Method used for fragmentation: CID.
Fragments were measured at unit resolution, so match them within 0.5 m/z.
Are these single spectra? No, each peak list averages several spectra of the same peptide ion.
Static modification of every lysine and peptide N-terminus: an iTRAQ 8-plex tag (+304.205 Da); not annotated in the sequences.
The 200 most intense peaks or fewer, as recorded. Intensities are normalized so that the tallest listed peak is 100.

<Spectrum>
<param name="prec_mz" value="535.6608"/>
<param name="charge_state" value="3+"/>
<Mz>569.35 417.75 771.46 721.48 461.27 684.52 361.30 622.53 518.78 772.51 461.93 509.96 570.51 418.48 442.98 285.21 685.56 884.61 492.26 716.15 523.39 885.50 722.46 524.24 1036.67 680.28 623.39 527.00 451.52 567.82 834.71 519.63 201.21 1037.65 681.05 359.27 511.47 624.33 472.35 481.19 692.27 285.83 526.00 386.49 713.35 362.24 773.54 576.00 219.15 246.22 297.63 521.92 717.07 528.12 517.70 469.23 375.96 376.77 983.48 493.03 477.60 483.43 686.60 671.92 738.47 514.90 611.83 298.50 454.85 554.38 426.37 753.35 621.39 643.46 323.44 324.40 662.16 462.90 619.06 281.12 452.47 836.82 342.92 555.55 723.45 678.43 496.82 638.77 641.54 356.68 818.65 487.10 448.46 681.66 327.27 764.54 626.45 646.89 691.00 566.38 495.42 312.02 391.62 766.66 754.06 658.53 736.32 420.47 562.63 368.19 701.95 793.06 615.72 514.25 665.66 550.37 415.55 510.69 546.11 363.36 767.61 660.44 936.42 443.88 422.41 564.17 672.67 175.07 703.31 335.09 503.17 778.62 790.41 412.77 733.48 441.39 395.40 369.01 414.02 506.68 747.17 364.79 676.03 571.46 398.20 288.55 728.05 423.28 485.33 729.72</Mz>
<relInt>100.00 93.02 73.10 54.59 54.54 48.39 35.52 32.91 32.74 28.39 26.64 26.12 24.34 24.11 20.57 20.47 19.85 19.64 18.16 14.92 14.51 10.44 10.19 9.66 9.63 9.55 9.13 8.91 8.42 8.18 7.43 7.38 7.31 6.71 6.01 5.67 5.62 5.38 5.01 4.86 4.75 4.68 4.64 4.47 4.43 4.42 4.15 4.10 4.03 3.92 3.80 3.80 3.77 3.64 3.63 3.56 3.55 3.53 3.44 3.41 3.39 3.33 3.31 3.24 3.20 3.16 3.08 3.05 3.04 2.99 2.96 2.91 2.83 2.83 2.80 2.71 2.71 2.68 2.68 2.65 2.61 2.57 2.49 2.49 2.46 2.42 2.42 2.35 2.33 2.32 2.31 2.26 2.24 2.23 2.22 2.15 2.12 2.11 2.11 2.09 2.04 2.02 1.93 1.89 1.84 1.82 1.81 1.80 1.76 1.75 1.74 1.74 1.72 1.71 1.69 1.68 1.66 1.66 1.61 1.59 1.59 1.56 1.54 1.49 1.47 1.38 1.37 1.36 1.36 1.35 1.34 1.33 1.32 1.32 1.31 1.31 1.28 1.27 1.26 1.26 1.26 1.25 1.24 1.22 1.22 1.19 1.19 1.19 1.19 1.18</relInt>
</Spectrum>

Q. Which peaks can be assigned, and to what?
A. 246.22 y2 +AR | 359.27 y3 +I | 472.35 y4 +I | 569.35 y5 +P | 285.21 y5^2 | 684.52 y6 +D | 771.46 y7 +S | 884.61 y8 +I | 442.98 y8^2 | 492.26 y9^2 +V | 523.39 b2 +AF | 622.53 b3 +V | 721.48 b4 +V | 361.30 b4^2 | 461.27 b6^2 +IS | 1036.67 b7 +D | 518.78 b7^2 | 567.82 b8^2 +P | 680.28 b10^2 +II | 716.15 b11^2 +A | 509.96 b7-H2O^2 | 495.42 a2 | 570.51 y5 M+1 | 623.39 b3 M+1 | 685.56 y6 M+1 | 722.46 b4 M+1 | 772.51 y7 M+1 | 885.50 y8 M+1 | 1037.65 b7 M+1

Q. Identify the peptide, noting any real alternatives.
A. AFVVISDPIIAR - 0.99

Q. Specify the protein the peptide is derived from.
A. Cytochrome P450 97B3, chloroplastic (CYP97B3, O23365), residues 122 to 133.

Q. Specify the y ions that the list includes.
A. y2, y3, y4, y5, y6, y7, y8 and y9.

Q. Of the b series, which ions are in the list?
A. b2, b3, b4, b6, b7, b8, b10 and b11.

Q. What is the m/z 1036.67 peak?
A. You are looking at b7 at m/z 1036.67, which corresponds to the first 7 residues (AFVVISD), charge 1+.